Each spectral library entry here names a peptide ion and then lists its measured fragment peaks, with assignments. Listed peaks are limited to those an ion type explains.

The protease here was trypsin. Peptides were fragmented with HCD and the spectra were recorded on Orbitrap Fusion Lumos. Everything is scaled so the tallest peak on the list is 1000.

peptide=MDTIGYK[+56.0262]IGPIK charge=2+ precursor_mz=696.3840
```
(129.102 82) "y1-18"
(130.086 19) "y1-17"
(136.075 18) "imm Y"
(147.113 59) "y1"
(155.081 25) "internal-GP"
(187.144 141) "internal-TI-28"
(215.138 19) "internal-TI"
(217.081 29) "internal-DT"
(219.079 47) "a2"
(229.064 19) "b2-18"
(247.074 229) "b2"
(268.165 25) "internal-IGP"
(330.112 179) "b3-18"
(348.122 279) "b3"
(357.249 112) "y3"
(405.213 106) "internal-GYK[+56.0262]"
(414.271 342) "y4"
(433.211 27) "b7(2+)"
(443.197 23) "b4-18"
(518.297 27) "internal-IGYK[+56.0262]"
(522.824 19) "y9(2+)"
(527.355 163) "y5"
(564.344 23) "y10-18(2+)"
(711.476 148) "y6"
(874.539 150) "y7"
(931.560 1000) "y8"
(1044.645 182) "y9"
(1145.691 129) "y10"
(1260.719 106) "y11"
```
Assignment confidence: good, 90%

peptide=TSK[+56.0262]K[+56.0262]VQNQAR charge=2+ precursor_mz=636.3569
```
(161.092 36) "a2"
(175.119 123) "y1"
(189.087 26) "b2"
(246.156 108) "y2"
(272.160 48) "internal-SK[+56.0262]"
(284.198 31) "internal-K[+56.0262]V"
(355.198 146) "b3-18"
(369.250 108) "internal-K[+56.0262]K[+56.0262]"
(373.208 97) "b3"
(450.256 30) "y7(2+)"
(456.282 59) "internal-SK[+56.0262]K[+56.0262]"
(468.319 60) "internal-K[+56.0262]K[+56.0262]V"
(488.258 254) "y4"
(533.805 54) "y8-17(2+)"
(539.317 25) "b4-18"
(542.317 318) "y8(2+)"
(557.330 176) "b4"
(585.831 64) "y9(2+)"
(599.288 87) "y5-17"
(616.316 666) "y5"
(627.352 84) "parent-18(2+)"
(698.359 47) "y6-17"
(715.384 1000) "y6"
(882.480 82) "y7-17"
(899.505 960) "y7"
(1083.624 161) "y8"
```
Assignment confidence: good, 90%

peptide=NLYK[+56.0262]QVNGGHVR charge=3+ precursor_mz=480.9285
```
(136.076 494) "imm Y"
(158.092 140) "y1-17"
(175.119 752) "y1"
(200.139 1000) "a2"
(228.134 167) "b2"
(274.187 89) "y2"
(313.187 182) "internal-K[+56.0262]Q"
(320.170 80) "y6(2+)"
(348.192 300) "internal-YK[+56.0262]"
(374.174 84) "b3-17"
(391.198 117) "b3"
(411.246 76) "y3"
(425.220 159) "y8-17(2+)"
(468.268 82) "y4"
(476.251 126) "internal-YK[+56.0262]Q"
(517.281 59) "y9-17(2+)"
(525.289 449) "y5"
(575.319 63) "b4"
(598.812 60) "y10-17(2+)"
(607.325 141) "y10(2+)"
(622.305 128) "y6-17"
(639.332 862) "y6"
(703.370 65) "b5"
(721.375 88) "y7-17"
(738.400 618) "y7"
(849.432 262) "y8-17"
(866.457 784) "y8"
```
Assignment confidence: good, 90%